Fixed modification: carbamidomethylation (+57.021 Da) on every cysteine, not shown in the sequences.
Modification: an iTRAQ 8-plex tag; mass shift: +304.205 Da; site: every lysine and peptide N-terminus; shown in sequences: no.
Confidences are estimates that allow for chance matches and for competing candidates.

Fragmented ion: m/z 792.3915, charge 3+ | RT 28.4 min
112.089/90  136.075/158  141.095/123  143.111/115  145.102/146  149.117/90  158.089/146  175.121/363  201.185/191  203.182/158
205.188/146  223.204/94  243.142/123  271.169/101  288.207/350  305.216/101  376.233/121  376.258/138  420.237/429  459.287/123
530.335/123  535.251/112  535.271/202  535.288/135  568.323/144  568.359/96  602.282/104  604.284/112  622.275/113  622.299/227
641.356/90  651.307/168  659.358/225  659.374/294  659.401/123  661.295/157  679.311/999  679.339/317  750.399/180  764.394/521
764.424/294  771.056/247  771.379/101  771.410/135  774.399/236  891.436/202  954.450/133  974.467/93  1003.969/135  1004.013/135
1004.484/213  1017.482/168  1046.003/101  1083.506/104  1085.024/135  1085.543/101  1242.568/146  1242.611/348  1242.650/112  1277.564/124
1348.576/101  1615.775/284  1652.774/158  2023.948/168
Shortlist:
1. AM(+15.99)YQYRPQNEDELELR | 90%
PTMs: oxidation on M2; Calculated monoisotopic mass: 2374.1530 Da; Error: -0.1 ppm; Intensity explained: 21%; Backbone bonds with an ion: 8 of 15; Taxon: Felis catus; Observed mass: 2374.153 Da; Order taken from the database: M2-R6, P7-Q8, N9-E10, L13-E14
Interpreted peaks:
imm(R-NH3)	112.089
imm(Y)	136.075
y1	175.121
y2	288.207
whole tag	305.216
b1	376.258
y4	530.335
y5-H2O	641.356
y5	659.374
y6	774.399
y8	1017.482
y10	1242.611

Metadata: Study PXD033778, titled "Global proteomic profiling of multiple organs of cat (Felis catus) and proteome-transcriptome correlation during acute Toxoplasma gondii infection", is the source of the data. Species of origin: Felis catus. Conditions of this sample: time: 7 days post-infection. Proteins were digested with trypsin. The experiment used TripleTOF 5600 as its mass spectrometer.